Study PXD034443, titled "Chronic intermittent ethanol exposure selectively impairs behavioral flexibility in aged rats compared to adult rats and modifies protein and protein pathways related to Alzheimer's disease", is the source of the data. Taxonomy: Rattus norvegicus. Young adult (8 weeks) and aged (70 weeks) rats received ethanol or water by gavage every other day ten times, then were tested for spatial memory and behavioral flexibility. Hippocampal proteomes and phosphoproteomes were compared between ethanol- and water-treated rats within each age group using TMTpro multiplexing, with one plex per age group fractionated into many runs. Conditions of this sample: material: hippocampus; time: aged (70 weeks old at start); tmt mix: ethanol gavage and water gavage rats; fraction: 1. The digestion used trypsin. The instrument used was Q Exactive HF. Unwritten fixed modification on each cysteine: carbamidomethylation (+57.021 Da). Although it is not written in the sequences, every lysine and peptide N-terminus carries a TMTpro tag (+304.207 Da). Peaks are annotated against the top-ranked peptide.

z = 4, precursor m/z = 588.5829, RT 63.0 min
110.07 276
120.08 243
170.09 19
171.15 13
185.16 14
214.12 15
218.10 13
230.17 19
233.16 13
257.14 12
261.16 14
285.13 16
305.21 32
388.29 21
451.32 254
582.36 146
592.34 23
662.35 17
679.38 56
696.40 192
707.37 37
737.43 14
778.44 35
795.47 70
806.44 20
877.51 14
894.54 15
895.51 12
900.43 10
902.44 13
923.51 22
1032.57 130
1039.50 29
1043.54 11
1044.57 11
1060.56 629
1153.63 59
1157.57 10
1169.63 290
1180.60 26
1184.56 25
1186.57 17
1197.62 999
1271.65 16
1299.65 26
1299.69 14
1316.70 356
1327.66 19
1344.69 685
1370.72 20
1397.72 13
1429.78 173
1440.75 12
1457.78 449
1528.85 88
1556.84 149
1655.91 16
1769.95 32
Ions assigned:
m/z 451.32: y1
m/z 582.36: y2
m/z 696.40: y3
m/z 795.47: y4
m/z 894.54: y5
m/z 737.43: b3
m/z 923.51: b4
m/z 1060.56: b5
m/z 1197.62: b6
m/z 1344.69: b7
m/z 1457.78: b8
m/z 1556.84: b9
m/z 1655.91: b10
m/z 1769.95: b11
m/z 679.38: y3-NH3
m/z 778.44: y4-NH3
m/z 877.51: y5-NH3
m/z 1043.54: b5-NH3
m/z 1180.60: b6-NH3
m/z 1327.66: b7-NH3
m/z 1440.75: b8-NH3
m/z 895.51: a4
m/z 1032.57: a5
m/z 1169.63: a6
m/z 1316.70: a7
m/z 1429.78: a8
m/z 1528.85: a9
m/z 214.12: internal-VN
m/z 233.16: internal-FL-CO
m/z 257.14: internal-HF-CO
m/z 261.16: internal-FL
m/z 285.13: internal-HF
m/z 110.07: immonium H
m/z 120.08: immonium F
m/z 305.21: cleaved tag
ID: FREWHHFLVVNMK
Confidence: 99%
Mass error: +0.3 ppm
Matched intensity: 92%
Bonds covered: 10 of 12